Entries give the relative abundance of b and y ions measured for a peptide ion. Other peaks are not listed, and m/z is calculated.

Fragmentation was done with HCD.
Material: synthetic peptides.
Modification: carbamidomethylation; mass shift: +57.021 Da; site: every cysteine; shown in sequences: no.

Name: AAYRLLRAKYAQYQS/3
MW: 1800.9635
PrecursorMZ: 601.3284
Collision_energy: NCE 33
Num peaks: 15
106.050 110 y(1)
143.081 20 b(2)
234.108 80 y(2)
397.172 10 y(3)
422.761 40 b(7)++
458.280 10 b(8)++
462.246 20 b(4)
522.327 60 b(9)++
575.330 10 b(5)
603.859 70 b(10)++
639.378 190 b(11)++
688.414 10 b(6)
703.407 999 b(12)++
784.938 430 b(13)++
848.968 80 b(14)++

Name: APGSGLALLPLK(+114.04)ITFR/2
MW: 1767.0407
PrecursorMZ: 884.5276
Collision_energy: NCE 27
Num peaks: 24
169.097 20 b(2)
175.119 20 y(1)
226.119 10 b(3)
313.151 30 b(4)
322.187 20 y(2)
370.172 30 b(5)
423.235 40 y(3)
483.256 180 b(6)
554.293 130 b(7)
667.377 220 b(8)
778.457 30 y(5)
780.461 320 b(9)
800.483 30 y(14)++
849.009 160 y(15)++
891.541 20 y(6)
988.594 999 y(7)
1101.678 380 y(8)
1214.762 250 y(9)
1232.736 10 b(12)
1285.799 250 y(10)
1345.820 20 b(13)
1398.883 40 y(11)
1455.905 50 y(12)
1599.958 40 y(14)

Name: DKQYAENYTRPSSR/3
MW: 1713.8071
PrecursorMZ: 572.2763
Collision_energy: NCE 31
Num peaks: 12
175.119 30 y(1)
244.129 180 b(2)
372.188 140 b(3)
433.728 10 y(7)++
446.236 50 y(4)
490.749 90 y(8)++
535.251 30 b(4)
555.270 100 y(9)++
590.789 380 y(10)++
672.321 999 y(11)++
727.339 80 b(12)++
736.350 889 y(12)++